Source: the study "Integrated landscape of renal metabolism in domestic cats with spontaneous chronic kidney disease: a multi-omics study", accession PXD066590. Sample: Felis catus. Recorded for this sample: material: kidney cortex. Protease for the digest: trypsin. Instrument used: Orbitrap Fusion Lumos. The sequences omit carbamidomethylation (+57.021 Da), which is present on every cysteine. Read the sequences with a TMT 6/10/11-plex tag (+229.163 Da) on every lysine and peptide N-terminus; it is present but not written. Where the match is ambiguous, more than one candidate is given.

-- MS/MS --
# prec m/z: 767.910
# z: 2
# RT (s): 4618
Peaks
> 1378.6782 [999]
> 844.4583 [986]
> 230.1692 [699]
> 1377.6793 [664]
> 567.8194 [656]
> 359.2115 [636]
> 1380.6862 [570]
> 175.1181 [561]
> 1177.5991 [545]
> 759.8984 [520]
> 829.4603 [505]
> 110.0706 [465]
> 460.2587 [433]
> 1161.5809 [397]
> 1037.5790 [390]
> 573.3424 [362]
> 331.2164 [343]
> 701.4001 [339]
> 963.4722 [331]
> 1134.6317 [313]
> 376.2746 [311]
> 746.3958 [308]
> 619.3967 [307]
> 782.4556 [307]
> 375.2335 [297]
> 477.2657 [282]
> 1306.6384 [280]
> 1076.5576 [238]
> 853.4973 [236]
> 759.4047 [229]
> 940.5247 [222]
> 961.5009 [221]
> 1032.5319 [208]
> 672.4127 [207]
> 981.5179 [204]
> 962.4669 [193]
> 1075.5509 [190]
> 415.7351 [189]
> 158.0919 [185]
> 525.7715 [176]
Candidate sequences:
1. ETLQQMAEVTR: high
Modified residues: only the fixed ones | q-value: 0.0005 | Source protein: Glucosidase 2 subunit beta (PRKCSH, A0ABI7ZR54) | Species: Felis catus | Precursor neutral mass: 1533.805 Da | Residues the ladder does not order: M6-E8, V9-T10
Explained peaks:
- 230.1692: intact tag
- 359.2115: b1
- 175.1181: y1
- 829.4603: b5
- 460.2587: b2
- 573.3424: b3
- 331.2164: a1
- 701.4001: b4
- 375.2335: y3
- 1076.5576: y9 13C
- 962.4669: y8
- 1075.5509: y9
- 158.0919: y1-17